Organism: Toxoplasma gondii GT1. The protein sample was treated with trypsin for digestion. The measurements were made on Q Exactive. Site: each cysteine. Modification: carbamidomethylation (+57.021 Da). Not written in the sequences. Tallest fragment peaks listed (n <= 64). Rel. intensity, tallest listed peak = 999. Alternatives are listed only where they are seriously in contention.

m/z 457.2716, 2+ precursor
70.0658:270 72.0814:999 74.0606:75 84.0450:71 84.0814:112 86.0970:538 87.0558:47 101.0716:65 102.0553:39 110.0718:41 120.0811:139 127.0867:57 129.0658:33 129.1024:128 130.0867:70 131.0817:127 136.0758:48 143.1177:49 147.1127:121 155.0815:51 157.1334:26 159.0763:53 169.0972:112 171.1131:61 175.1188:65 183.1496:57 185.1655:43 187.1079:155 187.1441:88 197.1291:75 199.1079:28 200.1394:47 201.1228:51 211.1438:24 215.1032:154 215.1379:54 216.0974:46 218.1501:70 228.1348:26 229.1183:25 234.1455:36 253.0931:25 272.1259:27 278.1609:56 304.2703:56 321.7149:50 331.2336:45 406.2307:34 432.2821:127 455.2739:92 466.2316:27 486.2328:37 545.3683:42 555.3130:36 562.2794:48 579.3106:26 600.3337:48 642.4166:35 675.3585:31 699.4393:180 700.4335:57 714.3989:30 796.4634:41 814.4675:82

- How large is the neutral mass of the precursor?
  Neutral mass: 912.529 Da; formula: (m/z − 1.00728) × 2.

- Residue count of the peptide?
  The peptide is 9 residues long.

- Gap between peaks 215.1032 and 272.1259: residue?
  For a gap of 57.0227, the match is glycine (G), with residue mass 57.0215.

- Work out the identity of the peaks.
  P immonium = 70.07 | V immonium = 72.08 | T immonium = 74.06 | K-17 immonium = 84.08 | L/I immonium = 86.10 | internal-GP-28 = 127.09 | y1-18 = 129.10 | y1-17 = 130.09 | y1 = 147.11 | internal-GP = 155.08 | internal-PI-28 = 183.15 | a2 = 187.11 | internal-IT-28 = 187.14 | internal-IT-18 = 197.13 | y2-18 = 200.14 | y2-17 = 201.12 | internal-PI = 211.14 | b2 = 215.10 | internal-IT = 215.14 | y2 = 218.15 | b3 = 272.13 | y6^2 = 321.71 | y3 = 331.23 | y4 = 432.28 | y5 = 545.37 | y6 = 642.42 | y7 = 699.44 | y8-18 = 796.46 | y8 = 814.47

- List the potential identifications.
  VDGPITLAK
ID confidence: 99%

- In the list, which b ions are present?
  b2 and b3.

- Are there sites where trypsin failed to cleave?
  No site was missed.

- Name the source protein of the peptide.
  Uncharacterized protein (TGGT1_223070, S7VTV4), residues 173 to 181.

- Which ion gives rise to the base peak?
  Peak at m/z 72.0814, assigned V immonium: the immonium ion of valine.